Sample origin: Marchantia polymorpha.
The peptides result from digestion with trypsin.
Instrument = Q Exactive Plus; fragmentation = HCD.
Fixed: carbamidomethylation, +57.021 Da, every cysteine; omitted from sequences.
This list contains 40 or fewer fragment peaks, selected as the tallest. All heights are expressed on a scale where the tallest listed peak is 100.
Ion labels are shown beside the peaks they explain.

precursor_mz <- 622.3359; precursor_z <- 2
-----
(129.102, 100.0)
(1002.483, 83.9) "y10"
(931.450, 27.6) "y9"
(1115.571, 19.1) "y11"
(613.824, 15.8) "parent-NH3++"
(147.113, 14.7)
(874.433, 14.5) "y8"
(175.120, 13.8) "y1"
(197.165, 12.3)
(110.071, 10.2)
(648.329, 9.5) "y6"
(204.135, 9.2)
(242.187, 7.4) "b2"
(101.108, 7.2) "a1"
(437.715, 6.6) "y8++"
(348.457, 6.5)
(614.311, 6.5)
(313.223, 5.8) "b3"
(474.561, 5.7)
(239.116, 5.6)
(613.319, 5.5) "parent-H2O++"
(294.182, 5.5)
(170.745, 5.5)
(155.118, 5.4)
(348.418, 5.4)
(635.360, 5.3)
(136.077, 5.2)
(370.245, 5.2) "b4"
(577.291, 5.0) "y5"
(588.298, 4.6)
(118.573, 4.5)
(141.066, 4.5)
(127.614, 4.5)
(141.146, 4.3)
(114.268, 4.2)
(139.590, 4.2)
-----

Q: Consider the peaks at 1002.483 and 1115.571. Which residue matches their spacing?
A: It works out to 113.088, which fits leucine or isoleucine (L/I) (residue mass 113.084).

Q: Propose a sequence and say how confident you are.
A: KIAGPEAESVSR - confident

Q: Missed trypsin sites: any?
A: 1 missed, following K1.